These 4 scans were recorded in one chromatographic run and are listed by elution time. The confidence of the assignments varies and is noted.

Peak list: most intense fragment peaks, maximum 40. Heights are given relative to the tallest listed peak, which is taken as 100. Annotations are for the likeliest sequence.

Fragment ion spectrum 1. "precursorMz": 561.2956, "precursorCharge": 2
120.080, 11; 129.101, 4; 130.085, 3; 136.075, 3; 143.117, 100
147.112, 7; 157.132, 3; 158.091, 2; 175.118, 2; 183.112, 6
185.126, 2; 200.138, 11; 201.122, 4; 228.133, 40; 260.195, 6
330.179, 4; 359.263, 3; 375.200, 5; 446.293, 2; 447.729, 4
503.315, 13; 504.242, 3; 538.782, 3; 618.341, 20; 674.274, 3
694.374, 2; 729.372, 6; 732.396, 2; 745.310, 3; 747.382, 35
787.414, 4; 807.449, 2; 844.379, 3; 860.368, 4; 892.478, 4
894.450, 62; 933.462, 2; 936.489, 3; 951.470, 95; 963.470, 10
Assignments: {"120.080": "F immonium", "129.101": "y1-H2O", "130.085": "y1-NH3", "143.117": "a1", "147.112": "y1", "200.138": "a2", "228.133": "b2", "260.195": "y2", "359.263": "y3", "375.200": "b3", "446.293": "y4", "447.729": "y8++", "503.315": "y5", "504.242": "b4", "618.341": "y6", "729.372": "y7-H2O", "745.310": "b7-H2O", "747.382": "y7", "844.379": "b8-H2O", "894.450": "y8", "933.462": "y9-H2O", "951.470": "y9"}
Peptide candidates:
1. [Carbamidomethyl]-LGFEDGSVLK (prob. 70%)

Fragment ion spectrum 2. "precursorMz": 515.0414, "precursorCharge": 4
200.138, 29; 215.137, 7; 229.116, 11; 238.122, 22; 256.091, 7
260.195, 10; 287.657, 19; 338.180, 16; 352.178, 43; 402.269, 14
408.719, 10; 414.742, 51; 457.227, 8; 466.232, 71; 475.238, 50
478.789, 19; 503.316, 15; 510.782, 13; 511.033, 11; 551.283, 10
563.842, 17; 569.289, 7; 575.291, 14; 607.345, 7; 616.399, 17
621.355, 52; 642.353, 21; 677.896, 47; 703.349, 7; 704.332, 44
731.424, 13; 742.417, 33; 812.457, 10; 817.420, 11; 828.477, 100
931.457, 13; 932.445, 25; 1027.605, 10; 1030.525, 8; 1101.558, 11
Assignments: no ion series assigned
Peptide candidates: no peptide assigned

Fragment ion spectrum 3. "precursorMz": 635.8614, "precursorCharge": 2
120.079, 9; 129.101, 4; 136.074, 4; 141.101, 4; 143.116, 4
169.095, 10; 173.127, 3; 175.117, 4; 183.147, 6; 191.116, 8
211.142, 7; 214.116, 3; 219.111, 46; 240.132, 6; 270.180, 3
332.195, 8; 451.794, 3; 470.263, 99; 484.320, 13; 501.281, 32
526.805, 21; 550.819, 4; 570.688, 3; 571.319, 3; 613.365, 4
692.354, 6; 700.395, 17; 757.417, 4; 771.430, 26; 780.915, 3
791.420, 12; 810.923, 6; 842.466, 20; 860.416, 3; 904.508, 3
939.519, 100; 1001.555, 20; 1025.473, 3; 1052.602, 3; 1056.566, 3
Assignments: {"120.079": "F immonium", "141.101": "int(PA-CO)", "169.095": "int(PA)", "175.117": "y1", "183.147": "int(LP-CO)", "191.116": "a2", "211.142": "int(LP)", "219.111": "b2", "240.132": "int(PAA)", "332.195": "b3", "470.263": "y9++", "484.320": "y4", "526.805": "y10++", "571.319": "b6", "613.365": "y5", "700.395": "y6", "771.430": "y7", "842.466": "y8", "939.519": "y9", "1052.602": "y10"}
Peptide candidates:
1. FALPAASEPVIR (prob. 99%)

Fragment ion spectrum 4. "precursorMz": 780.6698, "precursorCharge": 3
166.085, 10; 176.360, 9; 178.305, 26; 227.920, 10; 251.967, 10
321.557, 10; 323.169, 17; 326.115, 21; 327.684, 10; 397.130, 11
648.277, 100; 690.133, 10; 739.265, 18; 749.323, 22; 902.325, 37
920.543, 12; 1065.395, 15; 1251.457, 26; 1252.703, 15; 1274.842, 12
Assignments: {"166.085": "y1", "323.169": "int(PPQ)", "326.115": "y2", "648.277": "y5", "739.265": "b6", "749.323": "y6", "902.325": "b7", "1065.395": "b8", "1251.457": "b10"}
Peptide candidates:
1. NYM[Oxidation]DAQYYGEIGIGTPPQC[Carbamidomethyl]F (prob. 90%)

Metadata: This one is from Homo sapiens. The proteins had been digested by trypsin. Which instrument and fragmentation? Orbitrap Fusion Lumos and HCD.